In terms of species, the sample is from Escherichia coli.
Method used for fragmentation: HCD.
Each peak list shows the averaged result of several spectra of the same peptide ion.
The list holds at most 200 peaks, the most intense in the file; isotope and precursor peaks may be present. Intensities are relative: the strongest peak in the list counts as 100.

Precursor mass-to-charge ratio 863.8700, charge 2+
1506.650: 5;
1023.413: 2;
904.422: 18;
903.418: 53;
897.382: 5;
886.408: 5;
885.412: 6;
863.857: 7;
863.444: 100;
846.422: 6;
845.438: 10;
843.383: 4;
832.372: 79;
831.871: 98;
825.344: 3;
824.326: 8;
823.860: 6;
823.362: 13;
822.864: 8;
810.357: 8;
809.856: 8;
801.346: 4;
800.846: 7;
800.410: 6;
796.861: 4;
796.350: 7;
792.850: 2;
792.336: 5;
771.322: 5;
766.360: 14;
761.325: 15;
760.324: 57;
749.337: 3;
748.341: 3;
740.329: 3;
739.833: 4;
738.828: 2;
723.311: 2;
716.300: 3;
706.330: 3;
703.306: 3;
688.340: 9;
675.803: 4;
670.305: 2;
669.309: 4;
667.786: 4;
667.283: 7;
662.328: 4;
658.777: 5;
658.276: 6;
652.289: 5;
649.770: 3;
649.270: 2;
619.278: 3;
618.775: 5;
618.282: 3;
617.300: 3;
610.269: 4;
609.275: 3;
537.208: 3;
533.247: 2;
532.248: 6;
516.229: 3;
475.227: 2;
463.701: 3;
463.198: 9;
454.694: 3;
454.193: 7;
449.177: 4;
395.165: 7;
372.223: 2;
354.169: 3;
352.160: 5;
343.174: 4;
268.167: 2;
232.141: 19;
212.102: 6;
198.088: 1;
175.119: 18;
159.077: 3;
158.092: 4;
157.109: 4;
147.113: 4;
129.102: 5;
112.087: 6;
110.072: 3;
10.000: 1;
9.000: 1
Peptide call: GTAM[Oxidation]NPVDHPHGGGEGR plus a sodium ion in place of a proton (+21.982 Da), site not determined
Confidence: confident
Organism: Escherichia coli
Peak labels: 110.072 (Imm-H) | 112.087 (Imm-R-NH3) | 157.109 (y1-H2O) | 158.092 (y1-NH3) | 159.077 (b2) | 175.119 (y1) | 212.102 (b3-H2O) | 232.141 (y2) | 343.174 (y3-H2O) | 475.227 (y5) | 532.248 (y6) | 533.247 (y6 13C) | 610.269 (y12-NH3 2+) | 618.775 (y12 2+) | 619.278 (y12 2+ 13C) | 652.289 (y7-NH3) | 667.283 (y13-NH3 2+) | 667.786 (y13-NH3 2+ 13C) | 669.309 (y7) | 670.305 (y7 13C) | 675.803 (y13 2+) | 748.341 (y8-H2O) | 760.324 (b8-CH4SO) | 761.325 (b8-CH4SO 13C) | 766.360 (y8) | 824.326 (b8) | 831.871 (prec-CH4SO 2+) | 832.372 (prec-CH4SO 2+ 13C) | 885.412 (y9-H2O) | 886.408 (y9-H2O 13C) | 897.382 (b9-CH4SO) | 903.418 (y9) | 904.422 (y9 13C) | 1023.413 (y10-NH3)